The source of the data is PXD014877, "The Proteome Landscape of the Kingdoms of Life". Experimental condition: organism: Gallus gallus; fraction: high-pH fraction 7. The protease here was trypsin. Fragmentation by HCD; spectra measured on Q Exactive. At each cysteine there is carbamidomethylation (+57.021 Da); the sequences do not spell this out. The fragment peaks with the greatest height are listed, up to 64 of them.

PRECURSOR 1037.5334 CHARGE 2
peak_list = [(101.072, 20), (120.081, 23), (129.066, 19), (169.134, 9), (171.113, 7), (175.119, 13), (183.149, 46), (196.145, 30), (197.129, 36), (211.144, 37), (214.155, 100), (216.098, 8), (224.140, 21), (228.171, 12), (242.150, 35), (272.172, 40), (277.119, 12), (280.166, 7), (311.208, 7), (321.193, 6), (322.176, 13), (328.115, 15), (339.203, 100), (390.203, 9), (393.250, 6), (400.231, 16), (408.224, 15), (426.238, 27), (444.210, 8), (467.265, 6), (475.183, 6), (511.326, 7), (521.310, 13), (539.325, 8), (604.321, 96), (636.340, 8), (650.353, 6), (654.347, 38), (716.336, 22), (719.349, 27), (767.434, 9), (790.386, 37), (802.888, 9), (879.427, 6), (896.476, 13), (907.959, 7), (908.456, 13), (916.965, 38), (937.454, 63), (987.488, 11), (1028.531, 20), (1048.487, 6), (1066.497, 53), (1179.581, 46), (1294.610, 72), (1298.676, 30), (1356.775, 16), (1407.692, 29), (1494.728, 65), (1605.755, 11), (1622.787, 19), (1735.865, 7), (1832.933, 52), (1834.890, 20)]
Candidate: QIPLQSLDLEFADGFQPR - high, 99%
Mass error: -0.4 ppm
Bond coverage: 15 of 17
Protein: ER membrane protein complex subunit 1 (EMC1, Q5ZL00)
Protein positions: 252-269
Interpreted peaks: y1 +R at 175.119, y2 +P at 272.172, y3 +Q at 400.231, y5 +GF at 604.321, y6 +D at 719.349, y7 +A at 790.386, y8 +F at 937.454, y9 +E at 1066.497, y10 +L at 1179.581, y11 +D at 1294.610, y12 +L at 1407.692, y13 +S at 1494.728, y14 +Q at 1622.787, y15 +L at 1735.865, y16 +P at 1832.933, y16^2+ at 916.965, b2 +QI at 242.150, b3 +P at 339.203, y9-18 at 1048.487, y14-17 at 1605.755, y14-18^2+ at 802.888, y16-18^2+ at 907.959, y16-17^2+ at 908.456, b2-18 at 224.140, b3-18 at 321.193, b3-17 at 322.176, b6-17 at 650.353, a1 at 101.072, a2 at 214.155, a3 at 311.208, p-18^2+ at 1028.531, int. IP-28 at 183.149, int. IP at 211.144, int. QS at 216.098, int. EF at 277.119, int. LEF at 390.203, int. PLQS at 426.238, int. QSLD at 444.210, int. PLQSLD at 654.347, Imm-F at 120.081